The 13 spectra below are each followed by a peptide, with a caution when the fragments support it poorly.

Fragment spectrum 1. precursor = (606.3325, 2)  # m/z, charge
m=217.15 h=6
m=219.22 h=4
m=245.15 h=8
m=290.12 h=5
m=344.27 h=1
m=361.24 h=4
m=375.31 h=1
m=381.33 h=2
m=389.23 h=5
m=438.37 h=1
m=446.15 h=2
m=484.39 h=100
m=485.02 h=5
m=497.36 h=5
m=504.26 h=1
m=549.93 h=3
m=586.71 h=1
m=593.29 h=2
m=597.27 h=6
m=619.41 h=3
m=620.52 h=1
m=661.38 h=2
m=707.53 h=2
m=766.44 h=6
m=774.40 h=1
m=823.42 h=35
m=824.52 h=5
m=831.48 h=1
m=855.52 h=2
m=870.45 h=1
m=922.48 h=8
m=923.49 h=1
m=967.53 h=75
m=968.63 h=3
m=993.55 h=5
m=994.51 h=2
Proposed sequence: IMPYVGLGYAK, 95%
Share of listed intensity explained: 65%; Observed mass: 1210.650 Da
Identified fragments: 484.39 y9^2; 967.53 y9; 245.15 b2; 217.15 a2; 597.27 p-H2O^2; 968.63 y9 13C; 549.93 y10^2; 994.51 b9; 661.38 b6; 831.48 b8; 774.40 b7

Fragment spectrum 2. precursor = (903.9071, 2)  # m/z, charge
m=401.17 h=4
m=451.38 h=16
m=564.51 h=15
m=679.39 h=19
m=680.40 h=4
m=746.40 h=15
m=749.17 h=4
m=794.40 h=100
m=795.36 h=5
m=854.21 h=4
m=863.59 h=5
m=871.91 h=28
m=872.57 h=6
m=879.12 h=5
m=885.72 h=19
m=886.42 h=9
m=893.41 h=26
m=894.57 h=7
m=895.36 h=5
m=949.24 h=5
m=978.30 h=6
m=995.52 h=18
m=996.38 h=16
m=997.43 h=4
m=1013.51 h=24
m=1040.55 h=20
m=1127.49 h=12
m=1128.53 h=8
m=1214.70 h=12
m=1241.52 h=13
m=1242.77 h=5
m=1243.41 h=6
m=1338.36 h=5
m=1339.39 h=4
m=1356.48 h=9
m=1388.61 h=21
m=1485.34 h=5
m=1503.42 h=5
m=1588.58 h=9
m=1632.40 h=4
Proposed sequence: no peptide assigned
Observed mass: 1805.800 Da

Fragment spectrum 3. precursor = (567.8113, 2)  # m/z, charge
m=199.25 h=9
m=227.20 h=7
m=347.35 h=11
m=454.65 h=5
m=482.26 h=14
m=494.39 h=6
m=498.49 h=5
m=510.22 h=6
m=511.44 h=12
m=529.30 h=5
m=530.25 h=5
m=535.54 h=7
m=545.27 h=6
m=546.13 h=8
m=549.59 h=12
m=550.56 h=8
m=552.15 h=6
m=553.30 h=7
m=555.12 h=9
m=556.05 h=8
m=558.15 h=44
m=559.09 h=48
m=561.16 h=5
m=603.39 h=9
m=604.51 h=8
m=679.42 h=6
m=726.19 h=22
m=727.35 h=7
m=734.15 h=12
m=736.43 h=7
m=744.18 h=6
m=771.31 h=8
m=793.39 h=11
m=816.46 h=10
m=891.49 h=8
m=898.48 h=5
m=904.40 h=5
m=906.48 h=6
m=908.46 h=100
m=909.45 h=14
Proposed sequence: LLDNNAFSIK, 95%
Share of listed intensity explained: 52%; Observed mass: 1133.608 Da
Identified fragments: 908.46 y8; 559.09 p-H2O^2; 909.45 y8 13C; 511.44 y9^2; 347.35 y3; 793.39 y7; 199.25 a2; 771.31 b7-NH3; 891.49 y8-NH3; 553.30 b5-NH3; 227.20 b2; 552.15 b5-H2O; 494.39 y4; 679.42 y6; 454.65 y8^2

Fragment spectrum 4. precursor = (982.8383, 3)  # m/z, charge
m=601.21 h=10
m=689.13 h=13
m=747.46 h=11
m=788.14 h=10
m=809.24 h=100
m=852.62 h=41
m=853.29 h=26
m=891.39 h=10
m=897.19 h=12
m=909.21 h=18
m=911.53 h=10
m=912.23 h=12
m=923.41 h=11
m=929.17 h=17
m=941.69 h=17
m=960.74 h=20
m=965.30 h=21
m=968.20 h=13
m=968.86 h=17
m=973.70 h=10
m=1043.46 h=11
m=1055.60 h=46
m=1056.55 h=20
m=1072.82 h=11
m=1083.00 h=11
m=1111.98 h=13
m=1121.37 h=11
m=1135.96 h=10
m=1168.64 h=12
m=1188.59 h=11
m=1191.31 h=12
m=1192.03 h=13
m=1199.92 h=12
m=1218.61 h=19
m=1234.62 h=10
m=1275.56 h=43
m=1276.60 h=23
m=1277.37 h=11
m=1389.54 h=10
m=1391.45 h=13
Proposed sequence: no peptide assigned
Observed mass: 2945.493 Da

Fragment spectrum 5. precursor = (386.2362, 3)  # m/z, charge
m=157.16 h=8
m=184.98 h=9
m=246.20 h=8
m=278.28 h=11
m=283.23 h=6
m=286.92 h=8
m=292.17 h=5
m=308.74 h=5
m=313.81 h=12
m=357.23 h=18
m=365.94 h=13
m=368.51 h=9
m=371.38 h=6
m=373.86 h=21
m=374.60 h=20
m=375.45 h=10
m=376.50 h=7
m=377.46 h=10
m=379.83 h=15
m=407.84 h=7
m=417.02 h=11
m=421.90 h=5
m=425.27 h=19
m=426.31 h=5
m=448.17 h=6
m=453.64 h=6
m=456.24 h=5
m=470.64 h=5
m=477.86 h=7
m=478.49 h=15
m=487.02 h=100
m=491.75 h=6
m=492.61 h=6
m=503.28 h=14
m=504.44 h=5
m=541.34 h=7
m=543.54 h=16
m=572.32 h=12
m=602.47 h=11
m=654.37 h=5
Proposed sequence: ALKLDLQEVK, 98%
Share of listed intensity explained: 37%; Observed mass: 1155.687 Da
Identified fragments: 487.02 y8^2; 543.54 y9^2; 503.28 y4; 184.98 b2; 246.20 y2; 541.34 b5; 308.74 y5^2; 504.44 y4 13C; 654.37 b6; 456.24 b8^2

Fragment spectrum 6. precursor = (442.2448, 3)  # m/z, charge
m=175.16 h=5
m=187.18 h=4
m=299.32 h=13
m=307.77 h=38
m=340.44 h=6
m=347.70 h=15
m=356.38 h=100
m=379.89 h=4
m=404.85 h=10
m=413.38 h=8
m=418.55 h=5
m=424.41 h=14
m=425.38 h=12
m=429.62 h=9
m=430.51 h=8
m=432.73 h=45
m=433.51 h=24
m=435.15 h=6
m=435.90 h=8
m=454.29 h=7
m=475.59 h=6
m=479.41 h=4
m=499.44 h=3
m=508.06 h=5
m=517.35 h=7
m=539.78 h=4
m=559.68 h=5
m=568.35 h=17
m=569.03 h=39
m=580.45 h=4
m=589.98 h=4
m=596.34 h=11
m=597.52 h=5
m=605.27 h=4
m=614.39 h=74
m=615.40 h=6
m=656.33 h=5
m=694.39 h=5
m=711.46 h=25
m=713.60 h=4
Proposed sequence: no confident match
Observed mass: 1323.713 Da

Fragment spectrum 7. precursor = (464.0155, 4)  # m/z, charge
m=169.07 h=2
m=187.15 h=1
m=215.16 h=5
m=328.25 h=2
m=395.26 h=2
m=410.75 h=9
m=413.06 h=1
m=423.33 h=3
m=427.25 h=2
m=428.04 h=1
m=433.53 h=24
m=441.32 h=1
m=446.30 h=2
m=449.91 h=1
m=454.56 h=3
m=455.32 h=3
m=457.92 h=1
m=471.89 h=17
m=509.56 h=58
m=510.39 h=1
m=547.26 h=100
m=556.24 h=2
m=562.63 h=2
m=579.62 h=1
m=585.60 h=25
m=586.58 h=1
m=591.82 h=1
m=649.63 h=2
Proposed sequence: no reliable match
Observed mass: 1852.033 Da

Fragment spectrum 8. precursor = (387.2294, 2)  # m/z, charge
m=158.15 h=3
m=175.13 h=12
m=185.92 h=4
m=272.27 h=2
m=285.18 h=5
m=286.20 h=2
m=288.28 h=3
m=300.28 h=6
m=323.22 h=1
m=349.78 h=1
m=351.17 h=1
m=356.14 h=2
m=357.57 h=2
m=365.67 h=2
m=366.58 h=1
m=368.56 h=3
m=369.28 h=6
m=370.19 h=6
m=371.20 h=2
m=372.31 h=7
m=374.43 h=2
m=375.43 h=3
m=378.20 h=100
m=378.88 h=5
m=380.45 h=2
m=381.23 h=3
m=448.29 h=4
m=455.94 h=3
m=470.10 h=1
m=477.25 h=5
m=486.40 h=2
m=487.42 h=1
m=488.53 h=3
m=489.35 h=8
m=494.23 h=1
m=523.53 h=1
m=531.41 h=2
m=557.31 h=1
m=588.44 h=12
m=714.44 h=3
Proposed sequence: none found
Observed mass: 772.444 Da

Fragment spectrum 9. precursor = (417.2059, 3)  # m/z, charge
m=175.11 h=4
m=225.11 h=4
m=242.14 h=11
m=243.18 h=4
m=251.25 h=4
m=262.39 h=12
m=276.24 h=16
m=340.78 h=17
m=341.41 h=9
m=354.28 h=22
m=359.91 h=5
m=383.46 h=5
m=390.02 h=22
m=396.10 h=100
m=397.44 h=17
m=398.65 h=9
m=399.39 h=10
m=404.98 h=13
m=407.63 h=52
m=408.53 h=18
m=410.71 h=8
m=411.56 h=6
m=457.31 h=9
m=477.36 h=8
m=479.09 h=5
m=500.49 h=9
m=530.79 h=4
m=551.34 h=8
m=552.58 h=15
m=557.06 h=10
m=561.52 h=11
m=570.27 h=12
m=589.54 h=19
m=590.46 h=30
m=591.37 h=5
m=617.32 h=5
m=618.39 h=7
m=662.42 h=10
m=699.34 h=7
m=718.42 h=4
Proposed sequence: unknown
Observed mass: 1248.596 Da

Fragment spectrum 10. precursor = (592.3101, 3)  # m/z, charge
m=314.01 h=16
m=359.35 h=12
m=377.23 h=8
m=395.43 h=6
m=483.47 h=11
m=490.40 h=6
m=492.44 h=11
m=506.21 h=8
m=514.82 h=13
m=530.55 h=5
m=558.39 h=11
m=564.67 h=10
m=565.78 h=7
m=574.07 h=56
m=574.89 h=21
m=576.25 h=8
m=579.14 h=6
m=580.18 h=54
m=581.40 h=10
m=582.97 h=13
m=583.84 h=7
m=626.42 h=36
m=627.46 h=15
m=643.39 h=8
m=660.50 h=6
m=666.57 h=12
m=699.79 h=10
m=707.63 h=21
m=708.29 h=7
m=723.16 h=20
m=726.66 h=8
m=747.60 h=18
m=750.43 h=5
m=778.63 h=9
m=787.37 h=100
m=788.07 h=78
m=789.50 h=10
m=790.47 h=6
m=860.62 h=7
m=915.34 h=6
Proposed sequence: no confident match
Observed mass: 1773.908 Da

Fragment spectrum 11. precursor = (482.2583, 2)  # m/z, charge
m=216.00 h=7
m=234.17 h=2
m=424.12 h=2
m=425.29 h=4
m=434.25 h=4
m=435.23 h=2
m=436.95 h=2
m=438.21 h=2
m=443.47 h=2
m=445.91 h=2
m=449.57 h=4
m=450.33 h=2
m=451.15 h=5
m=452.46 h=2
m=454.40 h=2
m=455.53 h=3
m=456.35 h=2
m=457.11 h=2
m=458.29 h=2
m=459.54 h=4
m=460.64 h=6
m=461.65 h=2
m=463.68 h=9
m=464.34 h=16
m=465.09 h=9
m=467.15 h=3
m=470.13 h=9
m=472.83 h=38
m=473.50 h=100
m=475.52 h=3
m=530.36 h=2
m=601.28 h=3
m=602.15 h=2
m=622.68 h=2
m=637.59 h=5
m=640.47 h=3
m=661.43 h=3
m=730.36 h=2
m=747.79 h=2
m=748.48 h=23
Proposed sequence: NTSNLSISK, 55%; alternatively none of these, 45%
Observed mass: 962.502 Da
Identified fragments: 473.50 p-H2O^2; 748.48 y7; 425.29 y8^2; 434.25 y4; 661.43 y6; 234.17 y2

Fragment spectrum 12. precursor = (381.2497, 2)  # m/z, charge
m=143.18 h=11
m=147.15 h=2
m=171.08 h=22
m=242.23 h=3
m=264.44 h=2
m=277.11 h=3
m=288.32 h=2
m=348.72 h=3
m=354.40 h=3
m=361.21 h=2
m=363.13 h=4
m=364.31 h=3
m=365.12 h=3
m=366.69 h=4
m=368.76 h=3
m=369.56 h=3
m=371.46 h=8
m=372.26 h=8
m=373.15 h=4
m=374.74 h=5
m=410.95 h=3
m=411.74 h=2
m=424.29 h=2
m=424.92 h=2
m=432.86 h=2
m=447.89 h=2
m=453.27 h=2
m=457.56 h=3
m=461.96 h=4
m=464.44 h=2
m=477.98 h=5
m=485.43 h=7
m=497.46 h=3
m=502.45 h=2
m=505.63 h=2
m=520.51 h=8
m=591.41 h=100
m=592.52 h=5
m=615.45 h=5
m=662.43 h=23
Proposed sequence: VAAFILK, 90%
Share of listed intensity explained: 66%; Observed mass: 760.485 Da
Identified fragments: 591.41 y5; 662.43 y6; 171.08 b2; 143.18 a2; 371.46 b4-H2O; 520.51 y4; 592.52 y5 13C; 615.45 b6; 147.15 y1

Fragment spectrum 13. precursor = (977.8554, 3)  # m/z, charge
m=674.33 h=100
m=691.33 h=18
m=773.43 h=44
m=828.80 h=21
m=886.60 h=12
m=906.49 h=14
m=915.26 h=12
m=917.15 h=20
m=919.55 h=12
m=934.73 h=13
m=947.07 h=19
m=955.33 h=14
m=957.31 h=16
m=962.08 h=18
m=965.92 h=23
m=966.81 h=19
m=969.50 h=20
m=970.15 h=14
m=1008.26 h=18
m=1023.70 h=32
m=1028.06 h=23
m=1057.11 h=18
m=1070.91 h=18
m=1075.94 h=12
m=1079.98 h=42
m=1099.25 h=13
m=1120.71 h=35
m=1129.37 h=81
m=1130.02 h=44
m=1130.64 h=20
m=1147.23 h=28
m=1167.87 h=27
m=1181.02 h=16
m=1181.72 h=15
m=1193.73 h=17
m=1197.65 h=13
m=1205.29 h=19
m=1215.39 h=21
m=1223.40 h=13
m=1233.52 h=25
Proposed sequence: LAWISAYLTTIAEGQTINVIVPEGDEK, 90%
Share of listed intensity explained: 43%; Observed mass: 2930.544 Da
Identified fragments: 674.33 y6; 1129.37 b21^2; 773.43 y7; 1079.98 b20^2; 1120.71 b10; 1023.70 b19^2; 917.15 b17^2; 1181.02 y22^2; 957.31 y18^2; 906.49 y17^2; 886.60 y8

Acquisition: Species listed for the study: Bathymodiolus thermophilus and Bathymodiolus azoricus. Digestion was done with trypsin. Expect fragment mass errors of up to 0.5 m/z.